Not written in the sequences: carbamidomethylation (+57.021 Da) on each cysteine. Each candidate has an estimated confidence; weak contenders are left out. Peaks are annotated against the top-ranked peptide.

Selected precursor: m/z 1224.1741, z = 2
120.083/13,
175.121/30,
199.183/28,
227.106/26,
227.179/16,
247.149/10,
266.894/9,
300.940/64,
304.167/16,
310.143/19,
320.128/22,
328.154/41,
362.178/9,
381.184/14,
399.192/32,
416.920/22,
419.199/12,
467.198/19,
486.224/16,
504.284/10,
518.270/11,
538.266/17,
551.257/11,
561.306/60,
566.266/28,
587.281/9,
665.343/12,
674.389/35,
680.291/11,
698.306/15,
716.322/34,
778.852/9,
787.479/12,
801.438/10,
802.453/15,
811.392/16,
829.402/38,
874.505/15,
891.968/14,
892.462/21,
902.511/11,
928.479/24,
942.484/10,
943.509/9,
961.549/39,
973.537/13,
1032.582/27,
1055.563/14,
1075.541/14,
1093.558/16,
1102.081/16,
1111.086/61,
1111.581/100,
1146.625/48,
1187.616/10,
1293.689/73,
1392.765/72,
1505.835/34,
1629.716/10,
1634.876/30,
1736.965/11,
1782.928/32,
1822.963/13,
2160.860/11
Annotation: Imm-F 120.083, y1 175.121, a2 199.183, PE internal 227.106, b2 227.179, VF internal 247.149, y2 304.167, PET-H2O internal 310.143, PET internal 328.154, PETA internal 399.192, PETAS internal 486.224, y4 504.284, y5 561.306, y6 674.389, y7 787.479, y8 874.505, b9 942.484, y9 961.549, y10 1032.582, b10 1055.563, y21-H2O^2 1102.081, y21^2 1111.086, y21^2 13C 1111.581, y11 1146.625, y12 1293.689, y13 1392.765, y14 1505.835, y15 1634.876, y17 1822.963
Peptide: LIPETASTEIVFNASSLLGSIER, very strong
Mods: none
Calculated monoisotopic mass: 2446.2955 Da
Precursor error: +15.6 ppm
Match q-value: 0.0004
Taxon: Carnobacterium maltaromaticum
Precursor neutral mass: 2446.334 Da
Residues whose order the peaks leave open: P3-A6, S7-T8, S20-I21

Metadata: Sample conditions: material: bacterial cells; medium: meat simulation medium; time: exponential growth phase. The proteins were cleaved with trypsin. Spectra from Q Exactive HF-X, fragmentation method HCD.